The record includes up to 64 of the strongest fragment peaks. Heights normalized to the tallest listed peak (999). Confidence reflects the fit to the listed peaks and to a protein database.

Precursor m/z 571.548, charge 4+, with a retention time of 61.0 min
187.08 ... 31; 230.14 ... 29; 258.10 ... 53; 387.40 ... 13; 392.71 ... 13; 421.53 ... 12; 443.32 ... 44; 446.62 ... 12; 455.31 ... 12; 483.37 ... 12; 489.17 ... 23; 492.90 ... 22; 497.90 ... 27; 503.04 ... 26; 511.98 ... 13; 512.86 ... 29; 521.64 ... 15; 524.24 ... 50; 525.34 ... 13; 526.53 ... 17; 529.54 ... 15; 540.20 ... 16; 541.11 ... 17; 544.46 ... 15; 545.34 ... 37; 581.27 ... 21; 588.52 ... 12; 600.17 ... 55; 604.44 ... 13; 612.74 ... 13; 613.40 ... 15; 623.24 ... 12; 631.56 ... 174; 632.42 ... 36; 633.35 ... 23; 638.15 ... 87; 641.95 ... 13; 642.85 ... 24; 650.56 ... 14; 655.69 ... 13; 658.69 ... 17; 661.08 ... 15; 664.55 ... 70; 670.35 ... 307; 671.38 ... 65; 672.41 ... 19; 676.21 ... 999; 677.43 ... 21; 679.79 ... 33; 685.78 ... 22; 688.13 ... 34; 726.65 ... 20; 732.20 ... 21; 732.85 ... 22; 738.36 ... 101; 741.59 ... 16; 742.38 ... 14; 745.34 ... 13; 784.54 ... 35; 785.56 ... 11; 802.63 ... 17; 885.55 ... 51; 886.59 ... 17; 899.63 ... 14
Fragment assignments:
* 524.24 = y4
* 784.54 = y6 +LF
* 885.55 = y7 +T
* 443.32 = y7++
* 631.56 = y10++ +YNV
* 688.13 = y11++ +L
* 638.15 = y16+++
* 676.21 = y17+++ +N
* 258.10 = b2 +AW
* 230.14 = a2
* 738.36 = y12++ or y18+++
* 525.34 = y4 13C
* 785.56 = y6 13C
* 886.59 = y7 13C
Top hit: AWNNGHQTLYNVTLFHVIR
Confidence: firm
Alternatives: none in contention
Mods: none
Molecular formula: C105H155N31O27
Theoretical neutral mass: 2282.1709 Da
Cleavages seen: 7 of 18
Termini: one end was not made by the enzyme

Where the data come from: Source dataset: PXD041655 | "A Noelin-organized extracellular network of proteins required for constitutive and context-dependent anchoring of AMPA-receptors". Species listed for the study: Mus musculus and Rattus norvegicus. The protease used was trypsin. Peptide fragmentation: CID. Low-resolution MS/MS; allow 0.5 m/z on fragment masses.